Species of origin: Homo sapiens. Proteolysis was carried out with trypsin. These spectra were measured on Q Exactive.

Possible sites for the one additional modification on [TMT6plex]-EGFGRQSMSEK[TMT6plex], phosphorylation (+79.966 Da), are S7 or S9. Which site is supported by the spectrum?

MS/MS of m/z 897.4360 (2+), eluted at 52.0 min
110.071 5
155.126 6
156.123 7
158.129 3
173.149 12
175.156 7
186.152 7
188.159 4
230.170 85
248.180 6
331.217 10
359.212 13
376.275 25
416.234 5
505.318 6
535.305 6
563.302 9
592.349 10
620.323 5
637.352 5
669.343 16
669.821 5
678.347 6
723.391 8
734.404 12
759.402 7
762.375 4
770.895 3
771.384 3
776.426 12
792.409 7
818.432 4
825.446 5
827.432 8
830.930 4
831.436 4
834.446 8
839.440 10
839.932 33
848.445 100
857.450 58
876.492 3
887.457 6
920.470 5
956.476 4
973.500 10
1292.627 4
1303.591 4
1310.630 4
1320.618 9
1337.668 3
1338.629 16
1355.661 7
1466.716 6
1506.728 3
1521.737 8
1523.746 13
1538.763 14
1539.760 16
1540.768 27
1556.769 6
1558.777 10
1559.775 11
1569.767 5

The modified site is S7, giving [TMT6plex]-EGFGRQS[Phospho]MSEK[TMT6plex]. The assignment to S7 agrees with y3 at 592.349 and y4 at 723.391, while the assignment to S9 does not.

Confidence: 0.99
Matched peaks: y1 +K[TMT6plex] at 376.275; y2 +E at 505.318; y3 +S at 592.349; y4 +M at 723.391; b1 +[TMT6plex]-E at 359.212; b2 +G at 416.234; b3 +F at 563.302; b4 +G at 620.323; b5 +R at 776.426; y5-H3PO4 at 792.409; y6-H3PO4 at 920.470; y10-H3PO4^2 at 669.343; b5-NH3 at 759.402; b6-NH3 at 887.457; b7-H3PO4 at 973.500; b10-H3PO4 at 1320.618; a1 at 331.217; a3 at 535.305; precursor-H3PO4^2 at 848.445; whole tag at 230.170